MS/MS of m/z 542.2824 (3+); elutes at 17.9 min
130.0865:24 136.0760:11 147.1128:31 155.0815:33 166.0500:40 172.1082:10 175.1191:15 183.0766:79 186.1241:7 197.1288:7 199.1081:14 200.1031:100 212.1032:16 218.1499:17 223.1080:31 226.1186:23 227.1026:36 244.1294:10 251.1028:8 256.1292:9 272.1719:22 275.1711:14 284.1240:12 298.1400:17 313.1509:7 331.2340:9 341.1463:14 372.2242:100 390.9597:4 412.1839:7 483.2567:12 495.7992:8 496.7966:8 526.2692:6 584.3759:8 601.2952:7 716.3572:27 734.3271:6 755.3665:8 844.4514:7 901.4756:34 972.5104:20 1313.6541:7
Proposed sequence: AQLGGPEAGKSEQPGAK (confidence 99%)
Mods: none
Molecular formula: C68H113N21O25
Monoisotopic mass: 1623.8216 Da
Mass error: +2.3 ppm
Explained intensity: 74%
Backbone bonds with an ion: 9 of 16
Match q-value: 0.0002
Protein: Heat shock protein beta-1 (HSPB1, A0A3Q2GTN6)
Taxon: Equus caballus
Fragment annotation: 147.1128 y(1) | 218.1499 y(2) | 275.1711 y(3) | 372.2242 y(4) | 716.3572 y(7) | 844.4514 y(8) | 901.4756 y(9) | 972.5104 y(10) | 200.1031 b(2) | 130.0865 y(1)-NH3 | 483.2567 y(5)-NH3 | 183.0766 b(2)-NH3 | 172.1082 a(2) | 155.0815 internal-GP | 186.1241 internal-GK | 199.1081 internal-PE-CO | 212.1032 internal-GGP | 226.1186 internal-QP | 227.1026 internal-PE | 284.1240 internal-GPE | 298.1400 internal-PEA | 341.1463 internal-GGPE | 412.1839 internal-EQPG

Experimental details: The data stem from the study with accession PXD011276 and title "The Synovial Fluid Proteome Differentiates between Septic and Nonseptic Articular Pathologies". The sample originates from Equus caballus. Experimental condition: material: synovial fluid; health: osteoarthritis; extract: ProteoMiner low-abundance protein enrichment, on-bead tryptic digest. Cleavage enzyme: trypsin. Data acquired on Q Exactive.